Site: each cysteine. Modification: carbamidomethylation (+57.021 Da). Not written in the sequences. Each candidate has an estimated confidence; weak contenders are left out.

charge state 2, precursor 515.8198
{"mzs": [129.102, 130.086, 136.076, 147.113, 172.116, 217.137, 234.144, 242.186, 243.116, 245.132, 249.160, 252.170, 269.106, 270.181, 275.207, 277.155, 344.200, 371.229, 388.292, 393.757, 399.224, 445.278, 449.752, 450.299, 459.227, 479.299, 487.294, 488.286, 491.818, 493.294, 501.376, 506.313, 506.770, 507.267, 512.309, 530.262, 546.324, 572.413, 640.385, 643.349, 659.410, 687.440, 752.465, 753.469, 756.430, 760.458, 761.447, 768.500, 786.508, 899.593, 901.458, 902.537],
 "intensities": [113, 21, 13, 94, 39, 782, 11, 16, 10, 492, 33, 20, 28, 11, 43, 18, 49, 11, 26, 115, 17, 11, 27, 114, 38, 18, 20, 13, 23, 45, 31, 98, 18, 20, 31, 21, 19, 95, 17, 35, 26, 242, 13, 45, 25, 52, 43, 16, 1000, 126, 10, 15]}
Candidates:
1. MIVDALLKK, probability 99%
Precursor mass error: -0.6 ppm; Bonds covered: 8 of 8; Precursor neutral mass: 1029.625 Da
Fragment assignments:
y(1)	147.11
y(2)	275.21
y(3)	388.29
y(4)	501.38
y(5)	572.41
y(6)	687.44
y(7)	786.51
y(7)(2+)	393.76
y(8)	899.59
y(8)(2+)	450.30
b(2)	245.13
b(3)	344.20
b(4)	459.23
b(5)	530.26
b(6)	643.35
b(7)	756.43
y(1)-H2O	129.10
y(1)-NH3	130.09
y(7)-H2O	768.50
a(2)	217.14
internal LK	242.19
internal IVDA	399.22

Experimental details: Sample details: run type: standard. MS2 fragmentation method: HCD. The sample consists of synthetic peptides.